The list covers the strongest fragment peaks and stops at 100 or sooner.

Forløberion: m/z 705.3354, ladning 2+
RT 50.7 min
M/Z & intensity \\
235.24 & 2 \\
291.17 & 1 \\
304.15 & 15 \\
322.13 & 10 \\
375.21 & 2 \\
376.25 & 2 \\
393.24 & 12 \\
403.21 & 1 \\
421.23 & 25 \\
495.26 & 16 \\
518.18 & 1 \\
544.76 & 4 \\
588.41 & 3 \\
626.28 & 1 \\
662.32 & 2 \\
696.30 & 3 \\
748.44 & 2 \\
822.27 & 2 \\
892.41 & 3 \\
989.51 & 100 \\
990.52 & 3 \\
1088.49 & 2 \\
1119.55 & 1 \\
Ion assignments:
ion	m/z
y3+ +GSK	291.17
y6+ +PSI	588.41
y7+ +C(cam)	748.44
y9+ +GS	892.41
y10+ +P	989.51
y10++	495.26
y11++ +V	544.76
b3+ +GTY	322.13
b4+ +V	421.23
b7+ +PGS	662.32
b8+ +C(cam)	822.27
b11+ +PSI	1119.55
b3-H2O+	304.15
b4-H2O+	403.21
a4+	393.24
parent-H2O++	696.30
y10+ M+1	990.52
Suggested sequence: GTYVPGSC(cam)PSIGSK [99%]
Modifications: carbamidomethylation on C8 | Molecular formula: C60H96N16O21S | Theoretical neutral mass: 1408.6657 Da | Mass error: -6.7 ppm | Bond coverage: 6 of 13 | Taxon: Prymnesium parvum | Measured neutral mass: 1408.656 Da

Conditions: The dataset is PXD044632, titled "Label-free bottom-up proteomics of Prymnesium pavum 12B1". Organism: Prymnesium parvum. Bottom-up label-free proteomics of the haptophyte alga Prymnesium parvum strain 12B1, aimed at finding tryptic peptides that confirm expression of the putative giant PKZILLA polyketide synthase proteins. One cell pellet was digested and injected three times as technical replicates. Recorded for this sample: strain: 12B1; material: lyophilized cell pellet; extract: tryptic peptides (urea/SDS lysate). Cleaved with trypsin. Instrument used: Orbitrap Fusion. Fragmentation used: CID. MS2 resolution: low (0.5 m/z tolerance).